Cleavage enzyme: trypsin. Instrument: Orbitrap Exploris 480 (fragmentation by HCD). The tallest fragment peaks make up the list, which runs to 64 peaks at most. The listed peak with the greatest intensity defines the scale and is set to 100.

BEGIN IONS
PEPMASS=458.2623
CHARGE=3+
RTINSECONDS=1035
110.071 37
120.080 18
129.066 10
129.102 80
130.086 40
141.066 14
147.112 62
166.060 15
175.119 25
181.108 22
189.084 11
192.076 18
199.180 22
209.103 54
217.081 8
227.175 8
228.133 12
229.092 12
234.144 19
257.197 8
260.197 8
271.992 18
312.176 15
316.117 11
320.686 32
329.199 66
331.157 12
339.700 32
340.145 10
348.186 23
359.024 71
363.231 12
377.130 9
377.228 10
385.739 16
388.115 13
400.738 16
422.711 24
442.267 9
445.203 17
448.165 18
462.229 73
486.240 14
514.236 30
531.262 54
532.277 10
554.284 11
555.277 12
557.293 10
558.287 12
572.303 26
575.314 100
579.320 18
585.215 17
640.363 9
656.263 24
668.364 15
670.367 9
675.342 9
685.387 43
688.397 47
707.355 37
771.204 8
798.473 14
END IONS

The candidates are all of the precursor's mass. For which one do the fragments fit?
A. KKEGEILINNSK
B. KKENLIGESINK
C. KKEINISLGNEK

A. In terms of matched b and y ions, the counts are 11 for A, 3 for B and 3 for C.

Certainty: confident
Fragment ions: {"b2^2": 129.102, "y1-17": 130.086, "y1": 147.112, "int. IL-28": 199.180, "int. IL": 227.175, "int. IN": 228.133, "int. NN": 229.092, "y2": 234.144, "b2": 257.197, "y3-17": 331.157, "y3": 348.186, "y4-17": 445.203, "y4": 462.229, "b5-17": 555.277, "y5-17": 558.287, "b5": 572.303, "y5": 575.314, "b6-17": 668.364, "b6": 685.387, "y6": 688.397, "b7": 798.473}